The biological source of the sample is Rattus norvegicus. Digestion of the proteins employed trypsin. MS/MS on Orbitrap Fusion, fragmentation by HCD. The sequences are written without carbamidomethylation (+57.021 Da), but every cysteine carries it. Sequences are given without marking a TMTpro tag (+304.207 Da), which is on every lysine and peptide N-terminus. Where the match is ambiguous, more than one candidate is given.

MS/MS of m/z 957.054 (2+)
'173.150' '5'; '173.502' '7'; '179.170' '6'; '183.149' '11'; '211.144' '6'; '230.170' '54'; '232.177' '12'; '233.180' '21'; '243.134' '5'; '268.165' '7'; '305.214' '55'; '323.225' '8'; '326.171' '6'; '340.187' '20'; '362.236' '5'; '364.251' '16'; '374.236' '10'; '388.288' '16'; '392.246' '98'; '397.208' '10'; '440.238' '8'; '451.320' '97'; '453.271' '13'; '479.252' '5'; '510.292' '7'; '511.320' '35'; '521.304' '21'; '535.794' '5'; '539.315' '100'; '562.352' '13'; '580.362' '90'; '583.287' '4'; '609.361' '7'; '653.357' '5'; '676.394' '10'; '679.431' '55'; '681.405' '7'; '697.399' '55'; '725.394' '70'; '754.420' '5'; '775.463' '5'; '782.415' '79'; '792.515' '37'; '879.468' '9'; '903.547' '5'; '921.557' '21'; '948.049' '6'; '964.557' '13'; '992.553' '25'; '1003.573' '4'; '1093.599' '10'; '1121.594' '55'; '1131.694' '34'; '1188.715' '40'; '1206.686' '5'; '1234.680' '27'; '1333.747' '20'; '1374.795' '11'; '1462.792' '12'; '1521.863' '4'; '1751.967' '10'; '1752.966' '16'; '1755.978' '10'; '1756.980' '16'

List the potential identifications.
SFWGPLELVEK
Probability: 99%

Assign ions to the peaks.
PL-CO internal = 183.149 | PL internal = 211.144 | LE internal = 243.134 | GPL internal = 268.165 | whole tag = 305.214 | PLE internal = 340.187 | a1 = 364.251 | b1 = 392.246 | GPLE internal = 397.208 | y1 = 451.320 | PLEL internal = 453.271 | a2 = 511.320 | b2-H2O = 521.304 | b2 = 539.315 | y2-H2O = 562.352 | y2 = 580.362 | y3 = 679.431 | a3 = 697.399 | b3 = 725.394 | a4 = 754.420 | b4 = 782.415 | y4 = 792.515 | b5 = 879.468 | y5-H2O = 903.547 | y5 = 921.557 | prec-H2O 2+ = 948.049 | a6 = 964.557 | b6 = 992.553 | a7 = 1093.599 | b7 = 1121.594 | y7 = 1131.694 | y8 = 1188.715 | a8 = 1206.686 | b8 = 1234.680 | b9 = 1333.747 | y9 = 1374.795 | b10 = 1462.792 | y10 = 1521.863

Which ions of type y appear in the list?
y1, y2, y3, y4, y5, y7, y8, y9 and y10.

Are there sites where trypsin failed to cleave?
Missed sites: 0.